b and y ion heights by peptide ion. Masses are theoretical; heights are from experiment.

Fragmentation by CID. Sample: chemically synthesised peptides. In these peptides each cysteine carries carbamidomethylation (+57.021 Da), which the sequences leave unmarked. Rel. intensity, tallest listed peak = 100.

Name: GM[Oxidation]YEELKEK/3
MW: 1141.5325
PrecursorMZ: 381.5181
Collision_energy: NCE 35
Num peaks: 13
147.113 1 y1
205.064 5 b2
259.171 9 y4^2
276.155 1 y2
323.692 1 y5^2
368.127 1 b3
388.213 2 y6^2
404.250 2 y3
434.199 1 b7^2
469.745 100 y7^2
498.721 2 b8^2
543.263 2 y8^2
646.377 2 y5

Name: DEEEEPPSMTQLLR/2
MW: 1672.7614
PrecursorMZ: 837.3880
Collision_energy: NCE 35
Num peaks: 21
374.119 3 b3
401.287 2 y3
503.162 6 b4
521.789 11 y9^2
529.346 2 y4
586.311 1 y10^2
630.393 4 y5
632.205 31 b5
715.353 3 y12^2
729.257 2 b6
761.434 3 y6
913.342 2 b8
945.519 6 y8
1042.571 100 y9
1044.383 5 b9
1145.430 2 b10
1171.614 8 y10
1273.489 2 b11
1300.657 2 y11
1386.573 1 b12
1499.657 4 b13

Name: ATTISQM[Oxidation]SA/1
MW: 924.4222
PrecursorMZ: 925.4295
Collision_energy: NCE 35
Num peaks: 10
324.122 10 y3
387.224 7 b4
452.181 16 y4
539.213 99 y5
602.314 44 b6
652.297 59 y6
749.350 100 b7
753.345 86 y7
836.382 62 b8
854.392 4 y8

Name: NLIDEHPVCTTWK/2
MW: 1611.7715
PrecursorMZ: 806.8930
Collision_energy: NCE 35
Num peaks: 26
333.192 4 y2
341.218 8 b3
434.240 3 y3
456.245 4 b4
514.753 3 y8^2
535.287 5 y4
579.274 8 y9^2
585.288 5 b5
636.788 8 y10^2
693.330 40 y11^2
695.318 16 y5
722.347 39 b6
733.840 1 b12^2
749.872 9 y12^2
794.387 3 y6
819.400 1 b7
891.439 100 y7
918.468 7 b8
1028.498 30 y8
1078.499 4 b9
1157.541 17 y9
1179.546 2 b10
1272.568 31 y10
1280.594 5 b11
1385.652 9 y11
1466.673 6 b12

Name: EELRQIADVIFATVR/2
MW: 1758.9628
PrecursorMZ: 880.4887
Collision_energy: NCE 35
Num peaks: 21
446.272 1 y4
528.278 4 b4
593.341 4 y5
694.904 1 y12^2
706.425 4 y6
751.446 100 y13^2
769.420 2 b6
805.493 50 y7
815.967 17 y14^2
840.457 4 b7
920.520 6 y8
955.484 40 b8
991.557 11 y9
1054.553 4 b9
1104.641 6 y10
1167.637 6 b10
1232.700 9 y11
1314.705 2 b11
1385.742 3 b12
1486.790 2 b13
1585.858 4 b14

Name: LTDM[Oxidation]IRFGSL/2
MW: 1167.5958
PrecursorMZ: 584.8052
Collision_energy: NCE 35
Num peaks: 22
215.139 13 b2
219.134 14 y2
276.155 20 y3
330.166 7 b3
373.697 8 b6^2
420.226 6 y7^2
423.224 37 y4
447.231 4 b7^2
475.742 11 b8^2
477.201 34 b4
519.258 68 b9^2
528.263 50 y9^2
579.325 41 y5
590.285 5 b5
692.409 38 y6
746.387 94 b6
839.444 26 y7
893.455 31 b7
950.476 22 b8
954.471 100 y8
1037.508 12 b9
1055.519 17 y9

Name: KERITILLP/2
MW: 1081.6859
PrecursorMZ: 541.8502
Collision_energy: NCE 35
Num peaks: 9
229.155 2 y2
371.235 1 b6^2
414.246 2 b3
427.777 10 b7^2
484.319 100 b8^2
527.330 2 b4
741.462 3 b6
854.546 10 b7
967.630 13 b8

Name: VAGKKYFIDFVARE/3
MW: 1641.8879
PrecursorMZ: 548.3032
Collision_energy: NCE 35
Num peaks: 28
171.113 5 b2
228.134 1 b3
304.162 3 y2
311.171 4 y5^2
356.229 2 b4
375.199 28 y3
397.732 2 b7^2
454.274 8 b8^2
474.267 32 y4
484.324 4 b5
498.761 6 y8^2
511.787 44 b9^2
585.321 11 b10^2
621.336 52 y5
634.856 8 b11^2
644.340 10 y10^2
647.388 4 b6
670.374 3 b12^2
708.388 4 y11^2
736.362 100 y6
748.425 4 b13^2
772.417 30 y13^2
794.456 5 b7
849.446 7 y7
907.540 5 b8
996.515 3 y8
1022.567 2 b9
1159.578 3 y9

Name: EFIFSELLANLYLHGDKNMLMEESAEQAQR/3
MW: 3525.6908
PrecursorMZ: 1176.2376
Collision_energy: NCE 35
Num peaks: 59
374.215 2 y3
390.202 3 b3
459.717 3 y8^2
502.273 9 y4
537.271 1 b4
589.759 3 y10^2
624.303 2 b5
631.316 6 y5
702.353 10 y6
753.345 5 b6
768.843 1 y13^2
789.385 24 y7
832.890 9 y14^2
866.429 11 b7
874.456 2 b15^2
890.404 3 y15^2
918.428 33 y8
931.970 3 b16^2
979.513 10 b8
987.444 34 y17^2
996.017 2 b17^2
1043.986 12 y18^2
1047.470 43 y9
1050.551 9 b9
1053.039 5 b18^2
1118.559 12 b19^2
1125.518 36 y19^2
1164.594 8 b10
1178.511 3 y10
1239.081 52 y21^2
1240.621 29 b21^2
1274.600 100 y22^2
1277.678 11 b11
1291.595 23 y11
1305.143 4 b22^2
1331.142 68 y23^2
1369.664 4 b23^2
1387.684 49 y24^2
1413.180 4 b24^2
1422.635 11 y12
1440.741 5 b12
1448.698 5 b25^2
1452.205 26 y25^2
1495.721 58 y26^2
1513.220 6 b26^2
1536.678 13 y13
1553.825 3 b13
1569.255 56 y27^2
1577.249 4 b27^2
1612.768 3 b28^2
1625.797 11 y28^2
1664.773 5 y14
1676.797 5 b29^2
1690.884 6 b14
1747.905 1 b15
1779.800 1 y15
1836.822 4 y16
1862.932 5 b16
1973.880 2 y17

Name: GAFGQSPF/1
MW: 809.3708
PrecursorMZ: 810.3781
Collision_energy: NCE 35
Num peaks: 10
263.139 7 y2
276.134 2 b3
333.156 14 b4
350.171 12 y3
461.214 16 b5
478.230 2 y4
535.251 6 y5
548.246 100 b6
645.299 8 b7
682.320 60 y6

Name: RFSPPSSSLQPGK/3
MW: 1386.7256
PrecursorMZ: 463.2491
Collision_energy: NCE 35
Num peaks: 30
147.113 2 y1
204.134 2 y2
244.634 5 b4^2
271.668 6 y5^2
293.161 9 b5^2
301.187 91 y3
304.177 3 b2
315.184 5 y6^2
336.677 12 b6^2
358.701 12 y7^2
380.193 3 b7^2
391.209 23 b3
402.217 12 y8^2
423.709 11 b8^2
429.246 33 y4
480.251 30 b9^2
488.262 8 b4
499.269 5 y10^2
542.330 29 y5
544.280 100 b10^2
585.314 3 b5
592.807 2 b11^2
616.320 2 y12^2
621.317 11 b12^2
629.362 30 y6
672.346 8 b6
716.394 8 y7
759.378 3 b7
803.426 5 y8
846.410 5 b8

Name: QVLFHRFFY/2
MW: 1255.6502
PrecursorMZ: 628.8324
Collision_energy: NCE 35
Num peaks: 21
182.081 8 y1
228.134 11 b2
313.176 2 b5^2
329.150 23 y2
341.218 17 b3
385.193 14 y5^2
391.227 16 b6^2
458.727 20 y6^2
464.761 13 b7^2
476.218 4 y3
488.287 9 b4
515.269 49 y7^2
538.295 100 b8^2
564.803 12 y8^2
632.319 9 y4
769.378 60 y5
781.447 9 b6
916.446 43 y6
928.515 10 b7
1029.531 53 y7
1075.584 6 b8

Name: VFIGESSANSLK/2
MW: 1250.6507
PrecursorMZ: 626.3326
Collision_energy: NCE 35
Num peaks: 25
247.144 37 b2
260.197 2 y2
310.174 1 y6^2
347.229 6 y3
360.228 14 b3
417.250 10 b4
418.211 6 y8^2
446.722 2 y9^2
461.272 10 y4
503.264 77 y10^2
532.309 13 y5
546.292 23 b5
576.798 20 y11^2
619.341 11 y6
633.324 2 b6
706.373 44 y7
720.356 5 b7
791.393 7 b8
835.416 25 y8
892.437 100 y9
905.436 5 b9
992.468 4 b10
1005.521 85 y10
1105.552 8 b11
1152.589 1 y11